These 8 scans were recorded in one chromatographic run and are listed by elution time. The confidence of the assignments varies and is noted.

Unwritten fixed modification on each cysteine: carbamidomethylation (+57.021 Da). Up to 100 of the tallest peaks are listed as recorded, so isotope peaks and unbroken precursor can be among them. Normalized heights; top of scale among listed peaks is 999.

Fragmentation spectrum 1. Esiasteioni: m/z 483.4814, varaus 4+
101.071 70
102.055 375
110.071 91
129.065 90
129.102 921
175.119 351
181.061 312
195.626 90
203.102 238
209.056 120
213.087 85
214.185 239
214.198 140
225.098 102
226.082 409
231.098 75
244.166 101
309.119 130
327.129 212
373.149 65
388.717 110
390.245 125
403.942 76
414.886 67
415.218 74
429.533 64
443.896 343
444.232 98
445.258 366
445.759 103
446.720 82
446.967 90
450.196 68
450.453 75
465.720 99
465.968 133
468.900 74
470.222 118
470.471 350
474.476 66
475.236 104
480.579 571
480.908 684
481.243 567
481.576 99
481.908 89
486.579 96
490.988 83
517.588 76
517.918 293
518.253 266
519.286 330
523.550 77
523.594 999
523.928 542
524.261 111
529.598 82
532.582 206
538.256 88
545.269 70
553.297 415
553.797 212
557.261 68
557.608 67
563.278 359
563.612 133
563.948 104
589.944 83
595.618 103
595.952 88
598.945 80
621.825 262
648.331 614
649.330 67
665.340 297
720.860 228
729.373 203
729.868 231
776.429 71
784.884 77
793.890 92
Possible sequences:
1. ENTEQSHSEIKEESKR (very strong)
Intensity explained: 45%
From protein: Rho GTPase-activating protein 21 (Arhgap21, Q6DFV3)
Precursor neutral mass: 1929.896 Da
Residues whose order the peaks leave open: E1-N2, S8-E9, S14-K15
Ions assigned: 175.119: y1, 390.245: y3, 195.626: y3²⁺, 519.286: y4, 648.331: y5, 776.429: y6, 388.717: y6²⁺, 445.258: y7²⁺, 553.297: y9²⁺, 621.825: y10²⁺, 414.886: y10³⁺, 665.340: y11²⁺, 443.896: y11³⁺, 729.373: y12²⁺, 486.579: y12³⁺, 793.890: y13²⁺, 529.598: y13³⁺, 563.278: y14³⁺, 720.860: y12-NH3²⁺, 784.884: y13-H2O²⁺, 226.082: b2-H2O, 327.129: b3-H2O, 102.055: a1, 203.102: int(TE-CO), 213.087: int(TE-H2O), 225.098: int(SH), 231.098: int(TE), 101.071: imm Q, 110.071: imm H, 415.218: y10³⁺ M+1, 444.232: y11³⁺ M+1, 445.759: y7²⁺ M+1, 553.797: y9²⁺ M+1, 563.612: y14³⁺ M+1, 563.948: y14³⁺ M+2, 649.330: y5 M+1, 729.868: y12²⁺ M+1

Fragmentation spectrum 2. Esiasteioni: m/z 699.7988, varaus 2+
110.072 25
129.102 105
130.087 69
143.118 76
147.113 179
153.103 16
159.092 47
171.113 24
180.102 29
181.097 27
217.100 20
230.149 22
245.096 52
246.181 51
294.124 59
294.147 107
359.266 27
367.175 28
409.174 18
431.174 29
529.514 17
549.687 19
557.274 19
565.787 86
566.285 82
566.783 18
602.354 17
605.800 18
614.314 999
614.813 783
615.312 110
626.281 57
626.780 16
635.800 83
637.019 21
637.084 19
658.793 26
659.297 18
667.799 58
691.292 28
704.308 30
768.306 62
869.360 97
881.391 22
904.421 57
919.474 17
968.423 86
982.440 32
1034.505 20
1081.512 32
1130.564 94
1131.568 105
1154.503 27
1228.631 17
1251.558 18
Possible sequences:
1. M(+15.99)PWSITEEDM(+15.99)K (very strong)
Intensity explained: 28%
From protein: Exosome complex exonuclease RRP44 (Dis3, Q9CSH3)
Precursor neutral mass: 1397.583 Da
Residues whose order the peaks leave open: T6-E8
Ions assigned: 147.113: y1, 294.147: y2, 409.174: y3, 768.306: y6, 881.391: y7, 968.423: y8, 1154.503: y9, 1251.558: y10, 626.281: y10²⁺, 245.096: b2, 431.174: b3, 129.102: y1-H2O, 130.087: y1-NH3, 230.149: y2-CH4SO, 704.308: y6-CH4SO, 904.421: y8-CH4SO, 181.097: b2-CH4SO, 367.175: b3-CH4SO, 217.100: a2, 667.799: parent-CH4SO²⁺, 691.292: parent-NH3²⁺, 159.092: imm W, 626.780: y10²⁺ M+1
Probably co-isolated: GLPPNTTDQDLVK (2+, m/z 699.37): 171.113: b2, 246.181: y2, 359.266: y3, 602.354: y5, 919.474: y8, 1130.564: y10

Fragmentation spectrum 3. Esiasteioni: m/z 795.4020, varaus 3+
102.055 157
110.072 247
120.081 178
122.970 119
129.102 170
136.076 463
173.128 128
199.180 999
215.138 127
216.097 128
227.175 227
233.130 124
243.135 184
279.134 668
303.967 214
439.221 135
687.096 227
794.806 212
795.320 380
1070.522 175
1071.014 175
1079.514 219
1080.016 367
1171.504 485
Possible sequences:
1. IIATFKHTTSIFDDFAHYEK (weak)
Precursor neutral mass: 2383.184 Da
Ions assigned: 439.221: y3, 1171.504: y9, 1079.514: y18²⁺, 227.175: b2, 129.102: y1-H2O, 1070.522: y18-H2O²⁺, 199.180: a2, 102.055: imm E, 110.072: imm H, 120.081: imm F, 136.076: imm Y, 1080.016: y18²⁺ M+1

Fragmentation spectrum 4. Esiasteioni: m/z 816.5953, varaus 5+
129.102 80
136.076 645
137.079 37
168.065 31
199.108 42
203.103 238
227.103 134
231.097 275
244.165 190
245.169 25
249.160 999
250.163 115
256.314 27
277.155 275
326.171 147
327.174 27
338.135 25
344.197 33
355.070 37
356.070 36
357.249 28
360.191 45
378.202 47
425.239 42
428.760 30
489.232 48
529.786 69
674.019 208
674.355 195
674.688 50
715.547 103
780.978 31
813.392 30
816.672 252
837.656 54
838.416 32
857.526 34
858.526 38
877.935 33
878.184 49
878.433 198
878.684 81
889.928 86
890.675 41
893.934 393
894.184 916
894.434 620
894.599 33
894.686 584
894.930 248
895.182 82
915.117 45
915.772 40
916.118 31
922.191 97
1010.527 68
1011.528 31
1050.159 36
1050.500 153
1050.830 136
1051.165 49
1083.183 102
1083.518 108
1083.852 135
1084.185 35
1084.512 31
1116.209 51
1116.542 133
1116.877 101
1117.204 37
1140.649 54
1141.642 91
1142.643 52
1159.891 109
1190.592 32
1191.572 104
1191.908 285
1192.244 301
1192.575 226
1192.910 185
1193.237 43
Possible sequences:
1. YITEPEVVFEEHEVNEDIRPM(+15.99)TAFESDKEIELPK (strong)
Intensity explained: 46%
From protein: G-rich sequence factor 1 (Grsf1, Q8C5Q4)
Precursor neutral mass: 4077.940 Da
Residues whose order the peaks leave open: Y1-I2, P5-E6, F9-E11, H12-D17, I18-E25, S26-D27, K28-E31, P33-K34
Ions assigned: 244.165: y2, 357.249: y3, 428.760: y7²⁺, 529.786: y9²⁺, 1010.527: y17²⁺, 674.019: y17³⁺, 915.117: y23³⁺, 1050.159: y26³⁺, 1083.183: y27³⁺, 1116.209: y28³⁺, 1191.572: y30³⁺, 277.155: b2, 378.202: b3, 129.102: y1-H2O, 360.191: b3-H2O, 489.232: b4-H2O, 249.160: a2, 326.171: int(PEV), 425.239: int(PEVV), 136.076: imm Y, 137.079: imm Y M+1, 245.169: y2 M+1, 250.163: a2 M+1, 327.174: int(PEV) M+1, 674.355: y17³⁺ M+1, 674.688: y17³⁺ M+2, 1083.518: y27³⁺ M+1, 1083.852: y27³⁺ M+2, 1084.185: y27³⁺ M+3, 1116.542: y28³⁺ M+1, 1116.877: y28³⁺ M+2, 1117.204: y28³⁺ M+3, 1191.908: y30³⁺ M+1, 1192.244: y30³⁺ M+2, 1192.575: y30³⁺ M+3

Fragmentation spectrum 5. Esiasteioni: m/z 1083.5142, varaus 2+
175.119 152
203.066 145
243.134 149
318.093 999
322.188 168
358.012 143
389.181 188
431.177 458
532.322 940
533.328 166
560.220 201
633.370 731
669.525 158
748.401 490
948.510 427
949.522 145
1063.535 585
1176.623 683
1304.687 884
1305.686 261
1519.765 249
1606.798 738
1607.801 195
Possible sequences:
1. DSDLESSQGALDSLDTPLFR (very strong)
Intensity explained: 93%
From protein: Codanin-1 (Cdan1, Q8CC12)
Precursor neutral mass: 2165.014 Da
Residues whose order the peaks leave open: D1-S2, S7-Q8, G9-A10, S13-L14, P17-L18
Ions assigned: 175.119: y1, 322.188: y2, 532.322: y4, 633.370: y5, 748.401: y6, 948.510: y8, 1063.535: y9, 1176.623: y10, 1304.687: y12, 1519.765: y14, 1606.798: y15, 203.066: b2, 318.093: b3, 431.177: b4, 560.220: b5, 243.134: int(LE), 533.328: y4 M+1, 1305.686: y12 M+1, 1607.801: y15 M+1

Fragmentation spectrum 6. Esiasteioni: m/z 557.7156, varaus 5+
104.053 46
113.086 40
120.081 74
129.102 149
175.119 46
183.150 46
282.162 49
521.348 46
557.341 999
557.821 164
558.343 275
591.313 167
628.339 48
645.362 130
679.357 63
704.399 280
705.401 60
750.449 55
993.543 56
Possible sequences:
1. SDKFLIIPLHSLMPTVNQTQVFKK (weak)
Precursor neutral mass: 2783.542 Da
Ions assigned: 521.348: y4, 750.449: y6, 645.362: y11²⁺, 591.313: b5, 704.399: b6, 129.102: y1-H2O, 679.357: int(PLHSLM), 104.053: imm M, 120.081: imm F, 705.401: b6 M+1

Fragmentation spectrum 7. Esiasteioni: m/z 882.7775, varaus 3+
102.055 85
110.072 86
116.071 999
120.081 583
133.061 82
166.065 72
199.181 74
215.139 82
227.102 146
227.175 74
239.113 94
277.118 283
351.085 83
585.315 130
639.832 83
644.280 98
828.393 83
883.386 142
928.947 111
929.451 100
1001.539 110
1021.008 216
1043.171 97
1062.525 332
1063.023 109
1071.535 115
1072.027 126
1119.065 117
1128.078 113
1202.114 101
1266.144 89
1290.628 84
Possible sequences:
1. KPKPM(+15.99)LETEVLDSEEGGLATIFEP (strong)
Intensity explained: 73%
From protein: Exportin-5 (Xpo5, Q924C1)
Precursor neutral mass: 2645.311 Da
Residues whose order the peaks leave open: K1-V10, L11-G17, L18-A19, F22-E23
Ions assigned: 116.071: y1, 585.315: b10²⁺, 928.947: b17²⁺, 1021.008: b19²⁺, 1071.535: b20²⁺, 1128.078: b21²⁺, 1266.144: b23²⁺, 227.102: y2-H2O, 1062.525: b20-H2O²⁺, 1119.065: b21-H2O²⁺, 215.139: int(TI), 277.118: int(FE), 102.055: imm E, 120.081: imm F, 929.451: b17²⁺ M+1, 1063.023: b20-H2O²⁺ M+1, 1072.027: b20²⁺ M+1

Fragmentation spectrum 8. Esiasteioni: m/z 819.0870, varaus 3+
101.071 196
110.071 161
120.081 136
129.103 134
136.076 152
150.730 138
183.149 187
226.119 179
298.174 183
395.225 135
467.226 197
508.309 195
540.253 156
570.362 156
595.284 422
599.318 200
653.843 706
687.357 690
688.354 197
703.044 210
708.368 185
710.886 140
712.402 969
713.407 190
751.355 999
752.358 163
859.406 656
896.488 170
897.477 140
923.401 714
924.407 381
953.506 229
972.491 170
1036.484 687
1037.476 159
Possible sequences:
1. IPSPIGFPSGPQQLLGDPFQGM(+15.99)R (strong)
Intensity explained: 77%
From protein: Eukaryotic translation initiation factor 4E transporter (Eif4enif1, Q9EST3)
Precursor neutral mass: 2454.239 Da
Residues whose order the peaks leave open: I1-S3, G6-F7, P8-S9, P11-L14, G16-D17, P18-R23
Ions assigned: 751.355: y6, 923.401: y8, 1036.484: y9, 298.174: b3, 395.225: b4, 508.309: b5, 712.402: b7, 896.488: b9, 953.506: b10, 687.357: y6-CH4SO, 859.406: y8-CH4SO, 972.491: y9-CH4SO, 183.149: a2, 226.119: int(PQ), 467.226: int(PSGPQ), 595.284: int(PSGPQQ), 599.318: int(PSPIGF), 101.071: imm Q, 120.081: imm F, 688.354: y6-CH4SO M+1, 713.407: b7 M+1, 752.358: y6 M+1, 924.407: y8 M+1

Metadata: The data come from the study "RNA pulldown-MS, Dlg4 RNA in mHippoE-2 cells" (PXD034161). This one is from Mus musculus. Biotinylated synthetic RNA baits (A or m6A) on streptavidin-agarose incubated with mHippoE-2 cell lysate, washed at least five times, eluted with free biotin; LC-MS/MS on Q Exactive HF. Recorded for this sample: strain: mHippoE-2; material: hippocampal cell line lysate; extract: RNA pulldown, streptavidin-agarose, biotin elution. The protease used was trypsin. Which instrument? Q Exactive HF.